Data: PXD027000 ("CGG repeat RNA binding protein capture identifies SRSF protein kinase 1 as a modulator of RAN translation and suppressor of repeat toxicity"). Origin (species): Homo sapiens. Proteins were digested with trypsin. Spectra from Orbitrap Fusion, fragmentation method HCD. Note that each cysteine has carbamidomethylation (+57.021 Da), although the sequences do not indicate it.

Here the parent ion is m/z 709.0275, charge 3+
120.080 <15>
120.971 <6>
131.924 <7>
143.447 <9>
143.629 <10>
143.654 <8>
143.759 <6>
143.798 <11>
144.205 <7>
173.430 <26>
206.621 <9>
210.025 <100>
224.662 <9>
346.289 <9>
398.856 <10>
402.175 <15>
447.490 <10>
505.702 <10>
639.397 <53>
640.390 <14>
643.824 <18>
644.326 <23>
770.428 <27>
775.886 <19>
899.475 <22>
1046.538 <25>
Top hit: EK(+4)DR(+6)DPEAQFEMPYVVR(+6) (prob. 0.90)
Modified residues: a SILAC label on K2, a heavy SILAC label on R4 and a heavy SILAC label on R17 | Molecular formula: C80[13C]12H137[2H]4N25O30S | Calculated mass: 2124.0651 Da | Bond coverage: 4 of 16 | From protein: Protein arginine N-methyltransferase 5 (PRMT5, O14744) | Position in protein: 489-505 | Protein's organism: Homo sapiens | Neutral mass: 2124.061 Da
Explained peaks:
120.080 <15> "immonium F"
120.971 <6> "none"
131.924 <7> "none"
143.447 <9> "none"
143.629 <10> "none"
143.654 <8> "none"
143.759 <6> "none"
143.798 <11> "none"
144.205 <7> "none"
173.430 <26> "none"
206.621 <9> "none"
210.025 <100> "none"
224.662 <9> "none"
346.289 <9> "none"
398.856 <10> "none"
402.175 <15> "none"
447.490 <10> "none"
505.702 <10> "none"
639.397 <53> "y_5"
640.390 <14> "none"
643.824 <18> "none"
644.326 <23> "none"
770.428 <27> "y_6"
775.886 <19> "none"
899.475 <22> "y_7"
1046.538 <25> "y_8"